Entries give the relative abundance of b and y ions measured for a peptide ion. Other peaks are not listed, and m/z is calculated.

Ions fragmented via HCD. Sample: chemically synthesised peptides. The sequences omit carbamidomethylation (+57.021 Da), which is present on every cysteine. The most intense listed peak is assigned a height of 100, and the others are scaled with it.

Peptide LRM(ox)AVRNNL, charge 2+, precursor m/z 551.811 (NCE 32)
833.430[8] (y7)
686.394[10] (y6)
615.357[3] (y5)
587.333[5] (b5)
516.289[3] (y4)
495.269[100] (y8^2+)
486.264[7] (b8^2+)
372.221[6] (b6^2+)
270.192[6] (b2)

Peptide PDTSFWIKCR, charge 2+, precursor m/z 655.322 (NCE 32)
1212.583[39] (y9)
1097.556[56] (y8)
996.508[38] (y7)
909.476[46] (y6)
762.408[100] (y5)
606.795[20] (y9^2+)
576.329[45] (y4)
549.282[41] (y8^2+)
498.758[9] (y7^2+)
463.245[45] (y3)
455.242[8] (y6^2+)
401.167[15] (b4)
335.150[16] (y2)
314.135[25] (b3)
213.087[55] (b2)
175.119[47] (y1)

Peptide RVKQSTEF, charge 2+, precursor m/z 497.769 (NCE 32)
829.453[92] (b7)
700.410[62] (b6)
599.362[38] (b5)
512.330[80] (b4)
415.230[55] (b7^2+)
384.272[48] (b3)
350.709[35] (b6^2+)
256.177[58] (b2)
166.086[100] (y1)